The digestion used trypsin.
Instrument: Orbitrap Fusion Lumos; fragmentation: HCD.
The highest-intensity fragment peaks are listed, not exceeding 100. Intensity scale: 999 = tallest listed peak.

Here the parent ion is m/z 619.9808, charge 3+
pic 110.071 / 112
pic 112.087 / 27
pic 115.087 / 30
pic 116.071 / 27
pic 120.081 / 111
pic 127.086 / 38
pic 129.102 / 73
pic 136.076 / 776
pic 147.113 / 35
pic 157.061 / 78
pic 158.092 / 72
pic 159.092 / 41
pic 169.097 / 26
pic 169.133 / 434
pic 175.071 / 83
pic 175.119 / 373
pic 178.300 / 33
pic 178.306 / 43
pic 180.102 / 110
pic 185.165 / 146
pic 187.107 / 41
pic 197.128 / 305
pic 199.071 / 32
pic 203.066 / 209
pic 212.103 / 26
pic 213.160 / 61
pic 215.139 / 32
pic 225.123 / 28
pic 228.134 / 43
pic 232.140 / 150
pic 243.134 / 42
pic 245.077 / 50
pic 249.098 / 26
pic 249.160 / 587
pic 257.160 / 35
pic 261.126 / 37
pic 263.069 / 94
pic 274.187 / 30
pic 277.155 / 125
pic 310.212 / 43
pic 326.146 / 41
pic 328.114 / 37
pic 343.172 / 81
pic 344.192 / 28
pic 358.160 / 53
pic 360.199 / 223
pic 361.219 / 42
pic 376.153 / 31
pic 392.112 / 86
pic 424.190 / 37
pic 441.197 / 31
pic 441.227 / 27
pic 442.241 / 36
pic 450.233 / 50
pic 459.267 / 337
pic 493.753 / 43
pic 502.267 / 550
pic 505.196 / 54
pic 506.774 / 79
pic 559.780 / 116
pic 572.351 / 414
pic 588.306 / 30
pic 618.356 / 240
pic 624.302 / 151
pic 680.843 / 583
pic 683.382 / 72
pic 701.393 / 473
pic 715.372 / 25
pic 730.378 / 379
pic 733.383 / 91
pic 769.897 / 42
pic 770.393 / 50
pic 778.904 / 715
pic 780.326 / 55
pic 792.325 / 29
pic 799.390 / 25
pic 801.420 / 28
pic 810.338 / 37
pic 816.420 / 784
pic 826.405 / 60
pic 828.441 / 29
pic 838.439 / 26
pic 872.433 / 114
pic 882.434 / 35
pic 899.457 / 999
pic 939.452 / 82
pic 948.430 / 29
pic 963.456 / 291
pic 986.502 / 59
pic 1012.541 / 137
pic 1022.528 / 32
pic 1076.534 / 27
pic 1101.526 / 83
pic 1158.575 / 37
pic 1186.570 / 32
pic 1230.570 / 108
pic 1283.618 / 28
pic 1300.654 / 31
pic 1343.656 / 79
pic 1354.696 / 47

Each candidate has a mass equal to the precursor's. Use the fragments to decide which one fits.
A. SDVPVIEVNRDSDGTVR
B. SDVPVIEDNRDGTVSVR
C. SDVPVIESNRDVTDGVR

Choose B, SDVPVIEDNRDGTVSVR. Totals of matched b and y ions: 9 for A, 13 for B and 9 for C.

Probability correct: 0.99
Fragment annotation: y14++ (778.904), y12++ (680.843), y9++ (502.267), y13++ (730.378), y1 (175.119), y6 (618.356), b2 (203.066), y11++ (624.302), y10++ (559.780), y11-NH3 (1230.570), y7 (733.383), a2 (175.071), y10-NH3 (1101.526), y12-NH3 (1343.656), y1-NH3 (158.092), y9-NH3 (986.502), int(IED) (358.160), y14-NH3++ (770.393), int(PVI) (310.212), y9-NH3++ (493.753), y3 (361.219), y14-H2O++ (769.897), y2-NH3 (257.160), y2 (274.187), y15++ (828.441), y3-NH3 (344.192), immonium R-NH3 (112.087), y7-H2O (715.372)
Probable second peptide in the scan: YLM[+15.9949]DELVQGR/2 at m/z 620.30, with y2 (232.140), b2 (277.155), y3 (360.199), b3 (424.190), y4 (459.267), y5 (572.351), y6 (701.393), y7 (816.420), y8 (963.456), y9 (1076.534)